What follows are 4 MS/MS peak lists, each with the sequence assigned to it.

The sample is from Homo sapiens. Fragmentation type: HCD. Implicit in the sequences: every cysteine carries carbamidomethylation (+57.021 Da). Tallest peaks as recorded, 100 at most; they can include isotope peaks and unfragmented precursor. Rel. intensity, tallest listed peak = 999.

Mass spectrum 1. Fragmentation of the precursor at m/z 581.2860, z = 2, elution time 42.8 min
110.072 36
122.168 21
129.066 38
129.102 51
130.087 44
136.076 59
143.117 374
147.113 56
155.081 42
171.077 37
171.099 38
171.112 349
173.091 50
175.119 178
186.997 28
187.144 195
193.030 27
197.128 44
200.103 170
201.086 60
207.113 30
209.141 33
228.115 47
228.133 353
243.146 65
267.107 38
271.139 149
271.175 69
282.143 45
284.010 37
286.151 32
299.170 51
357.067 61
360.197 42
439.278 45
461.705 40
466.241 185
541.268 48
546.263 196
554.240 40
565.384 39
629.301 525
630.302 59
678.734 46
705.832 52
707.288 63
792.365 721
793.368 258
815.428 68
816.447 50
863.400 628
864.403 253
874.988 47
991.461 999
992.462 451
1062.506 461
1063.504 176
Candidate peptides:
  VAGAAYYYQR (very strong)
Calculated mass: 1160.5615 Da; Error: -3.4 ppm; Explained intensity: 78%; Bond coverage: 8 of 9; From protein: Cyanocobalamin reductase / alkylcobalamin dealkylase (MMACHC, Q9Y4U1); Position in protein: 123-132; Organism: Homo sapiens; Order not fixed by the main ion series: Y8-Q9
Fragment assignments: {"175.119": "y(1) +R", "466.241": "y(3) +YQ", "629.301": "y(4) +Y", "792.365": "y(5) +Y", "863.400": "y(6) +A", "991.461": "y(8) +GA", "1062.506": "y(9) +A", "171.112": "b(2) +VA", "228.133": "b(3) +G", "299.170": "b(4) +A", "286.151": "y(2)-17", "143.117": "a(2)", "271.175": "a(4)", "129.066": "AG internal", "200.103": "AGA internal", "271.139": "AGAA internal", "136.076": "imm(Y)", "630.302": "y(4)+i", "793.368": "y(5)+i", "864.403": "y(6)+i", "992.462": "y(8)+i", "1063.504": "y(9)+i"}

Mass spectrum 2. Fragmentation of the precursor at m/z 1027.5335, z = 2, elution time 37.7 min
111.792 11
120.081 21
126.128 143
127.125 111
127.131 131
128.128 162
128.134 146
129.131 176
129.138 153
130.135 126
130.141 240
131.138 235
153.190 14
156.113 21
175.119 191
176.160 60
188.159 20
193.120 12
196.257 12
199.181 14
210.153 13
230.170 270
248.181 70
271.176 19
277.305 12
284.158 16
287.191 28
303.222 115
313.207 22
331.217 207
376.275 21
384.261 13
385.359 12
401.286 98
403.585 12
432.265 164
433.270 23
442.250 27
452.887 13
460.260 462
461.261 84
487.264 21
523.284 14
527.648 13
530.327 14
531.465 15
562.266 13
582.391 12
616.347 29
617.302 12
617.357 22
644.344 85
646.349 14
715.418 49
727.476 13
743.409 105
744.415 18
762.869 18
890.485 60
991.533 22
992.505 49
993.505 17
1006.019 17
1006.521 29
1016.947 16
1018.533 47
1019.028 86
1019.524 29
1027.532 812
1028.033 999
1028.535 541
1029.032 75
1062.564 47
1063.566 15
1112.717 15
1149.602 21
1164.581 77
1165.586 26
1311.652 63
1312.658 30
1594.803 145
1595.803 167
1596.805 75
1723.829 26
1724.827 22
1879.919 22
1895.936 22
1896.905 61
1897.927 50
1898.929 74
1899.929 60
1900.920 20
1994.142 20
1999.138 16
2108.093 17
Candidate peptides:
  TKTEPSVFTASSSNSELIR (strong)
Calculated mass: 2053.0328 Da; Error: +9.6 ppm; Explained intensity: 14%; Bond coverage: 8 of 18; From protein: Deubiquitinating protein VCPIP1 (VCPIP1, Q96JH7); Position in protein: 1065-1083; Organism: Homo sapiens; Order not fixed by the main ion series: T1-T3, P5-V7, T9-A10, S11-S15
Fragment assignments: {"175.119": "y(1) +R", "401.286": "y(3) +LI", "530.327": "y(4) +E", "992.505": "y(9)", "1164.581": "y(11) +TA", "1311.652": "y(12) +F", "1594.803": "y(15) +PSV", "1723.829": "y(16) +E", "762.869": "b(15)(2+)", "1879.919": "b(18) +ELI", "271.176": "y(2)-17", "384.261": "y(3)-17", "120.081": "imm(F)", "993.505": "y(9)+i", "1165.586": "y(11)+i", "1312.658": "y(12)+i", "1595.803": "y(15)+i", "1596.805": "y(15)+2i", "1724.827": "y(16)+i"}

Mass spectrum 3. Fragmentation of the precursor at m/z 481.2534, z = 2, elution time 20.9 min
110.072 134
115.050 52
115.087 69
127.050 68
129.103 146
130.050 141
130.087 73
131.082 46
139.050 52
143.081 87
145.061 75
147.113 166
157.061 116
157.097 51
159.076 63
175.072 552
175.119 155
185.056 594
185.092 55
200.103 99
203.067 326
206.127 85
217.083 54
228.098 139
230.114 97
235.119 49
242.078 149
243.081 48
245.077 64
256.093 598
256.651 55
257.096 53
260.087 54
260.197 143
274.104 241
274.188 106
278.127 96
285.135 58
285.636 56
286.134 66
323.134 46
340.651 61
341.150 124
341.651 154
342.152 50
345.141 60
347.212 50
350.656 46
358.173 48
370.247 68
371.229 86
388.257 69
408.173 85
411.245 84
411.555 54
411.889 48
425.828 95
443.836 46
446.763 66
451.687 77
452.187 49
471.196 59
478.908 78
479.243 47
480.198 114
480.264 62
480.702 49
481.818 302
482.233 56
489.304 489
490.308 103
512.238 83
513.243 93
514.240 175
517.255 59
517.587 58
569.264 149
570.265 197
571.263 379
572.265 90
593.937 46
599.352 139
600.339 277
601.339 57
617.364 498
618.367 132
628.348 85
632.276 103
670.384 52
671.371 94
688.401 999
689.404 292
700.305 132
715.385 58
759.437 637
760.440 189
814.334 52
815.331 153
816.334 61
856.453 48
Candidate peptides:
  DSAAQTQLK (very strong)
Calculated mass: 960.4876 Da; Error: +4.8 ppm; Explained intensity: 56%; Bond coverage: 7 of 8; From protein: Prolow-density lipoprotein receptor-related protein 1 (LRP1, Q07954); Position in protein: 249-257; Organism: Homo sapiens; Order not fixed by the main ion series: D1-S2
Fragment assignments: {"147.113": "y(1) +K", "260.197": "y(2) +L", "388.257": "y(3) +Q", "489.304": "y(4) +T", "617.364": "y(5) +Q", "688.401": "y(6) +A", "759.437": "y(7) +A", "203.067": "b(2) +DS", "274.104": "b(3) +A", "345.141": "b(4) +A", "129.103": "y(1)-18", "130.087": "y(1)-17", "370.247": "y(3)-18", "371.229": "y(3)-17", "599.352": "y(5)-18", "600.339": "y(5)-17", "670.384": "y(6)-18", "671.371": "y(6)-17", "185.056": "b(2)-18", "256.093": "b(3)-18", "175.072": "a(2)", "115.087": "AA-28 internal", "131.082": "SA-28 internal", "143.081": "AA internal", "159.076": "SA internal", "200.103": "AQ internal", "230.114": "QT internal", "358.173": "QTQ internal", "257.096": "b(3)-18+i", "490.308": "y(4)+i", "601.339": "y(5)-17+i", "618.367": "y(5)+i", "689.404": "y(6)+i", "760.440": "y(7)+i"}

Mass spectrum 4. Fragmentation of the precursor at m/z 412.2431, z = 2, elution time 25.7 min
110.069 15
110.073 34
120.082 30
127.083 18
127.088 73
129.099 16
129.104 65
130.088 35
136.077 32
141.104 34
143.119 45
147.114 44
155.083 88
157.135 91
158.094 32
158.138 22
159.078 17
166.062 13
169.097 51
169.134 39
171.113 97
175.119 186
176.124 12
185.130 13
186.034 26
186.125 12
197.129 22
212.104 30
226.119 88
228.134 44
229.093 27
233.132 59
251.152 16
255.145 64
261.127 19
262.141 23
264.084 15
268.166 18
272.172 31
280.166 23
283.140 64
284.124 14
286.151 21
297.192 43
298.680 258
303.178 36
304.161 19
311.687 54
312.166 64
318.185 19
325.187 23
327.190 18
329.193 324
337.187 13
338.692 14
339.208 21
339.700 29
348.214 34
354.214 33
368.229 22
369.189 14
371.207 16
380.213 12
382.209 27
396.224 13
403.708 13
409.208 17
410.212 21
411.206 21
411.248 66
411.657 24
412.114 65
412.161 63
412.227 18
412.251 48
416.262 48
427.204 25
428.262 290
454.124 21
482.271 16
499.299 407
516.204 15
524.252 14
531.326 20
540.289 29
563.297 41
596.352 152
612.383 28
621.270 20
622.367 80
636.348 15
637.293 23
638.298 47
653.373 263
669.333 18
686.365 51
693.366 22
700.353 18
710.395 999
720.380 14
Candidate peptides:
  LGGPAVGPR (very strong)
Calculated mass: 822.4712 Da; Error: +0.6 ppm; Explained intensity: 66%; Bond coverage: 8 of 8; From protein: Matrin-3 (MATR3, P43243); Position in protein: 365-373; Organism: Homo sapiens; Order not fixed by the main ion series: none
Fragment assignments: {"175.119": "y(1) +R", "272.172": "y(2) +P", "329.193": "y(3) +G", "428.262": "y(4) +V", "499.299": "y(5) +A", "596.352": "y(6) +P", "298.680": "y(6)(2+)", "653.373": "y(7) +G", "327.190": "y(7)(2+)", "710.395": "y(8) +G", "171.113": "b(2) +LG", "228.134": "b(3) +G", "325.187": "b(4) +P", "396.224": "b(5) +A", "158.094": "y(1)-17", "255.145": "y(2)-17", "312.166": "y(3)-17", "482.271": "y(5)-17", "636.348": "y(7)-17", "693.366": "y(8)-17", "143.119": "a(2)", "297.192": "a(4)", "368.229": "a(5)", "127.088": "GP-28 internal", "141.104": "PA-28 internal", "155.083": "GP internal", "169.097": "PA internal", "212.104": "GGP internal", "226.119": "GPA internal", "268.166": "PAV internal", "283.140": "GGPA internal", "176.124": "y(1)+i"}